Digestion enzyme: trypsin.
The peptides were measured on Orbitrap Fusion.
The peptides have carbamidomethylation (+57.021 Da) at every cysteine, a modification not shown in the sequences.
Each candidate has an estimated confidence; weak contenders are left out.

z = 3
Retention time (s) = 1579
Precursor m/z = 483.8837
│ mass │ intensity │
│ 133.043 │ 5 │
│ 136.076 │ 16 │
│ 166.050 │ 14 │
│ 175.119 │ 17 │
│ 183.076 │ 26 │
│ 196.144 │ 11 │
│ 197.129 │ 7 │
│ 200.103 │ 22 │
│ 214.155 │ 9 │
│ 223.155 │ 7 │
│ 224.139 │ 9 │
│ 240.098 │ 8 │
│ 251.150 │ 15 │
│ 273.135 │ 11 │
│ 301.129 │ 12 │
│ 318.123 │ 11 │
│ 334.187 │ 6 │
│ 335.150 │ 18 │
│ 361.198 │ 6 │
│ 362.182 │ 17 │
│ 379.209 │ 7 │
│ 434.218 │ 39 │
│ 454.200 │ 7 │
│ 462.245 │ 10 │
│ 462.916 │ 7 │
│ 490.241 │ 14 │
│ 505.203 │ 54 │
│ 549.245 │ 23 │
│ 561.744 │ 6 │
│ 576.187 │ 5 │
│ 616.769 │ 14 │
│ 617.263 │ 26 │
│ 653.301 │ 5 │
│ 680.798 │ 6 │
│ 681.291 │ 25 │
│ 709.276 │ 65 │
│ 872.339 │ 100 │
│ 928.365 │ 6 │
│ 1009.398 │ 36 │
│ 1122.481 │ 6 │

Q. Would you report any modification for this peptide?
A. No.

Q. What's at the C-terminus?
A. Arginine, written R.

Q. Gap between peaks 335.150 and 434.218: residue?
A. The observed gap, 99.068, agrees with the residue mass of valine (V), 99.068.

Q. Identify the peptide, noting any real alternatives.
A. AQQLHYCDVCR (firm)

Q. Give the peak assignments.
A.
133.043	Imm-C(cam)
136.076	Imm-Y
175.119	y1
183.076	b2-NH3
200.103	b2
223.155	int LH-CO
251.150	int LH
273.135	int HY-CO
301.129	int HY
318.123	y2-NH3
335.150	y2
362.182	b6-H2O²⁺
379.209	int QLH
434.218	y3
505.203	y7²⁺
549.245	y4
561.744	y8²⁺
576.187	int HYCD
616.769	y9-H2O²⁺
617.263	y9-NH3²⁺
680.798	y10-H2O²⁺
681.291	y10-NH3²⁺
709.276	y5
872.339	y6
1009.398	y7
1122.481	y8

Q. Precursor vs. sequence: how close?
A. That is an error of +0.3 ppm, since the calculated m/z is 483.8836.

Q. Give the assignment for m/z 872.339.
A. Ion: y6. m/z: 872.339. Corresponds to the last 6 residues (YCDVCR), charge 1+.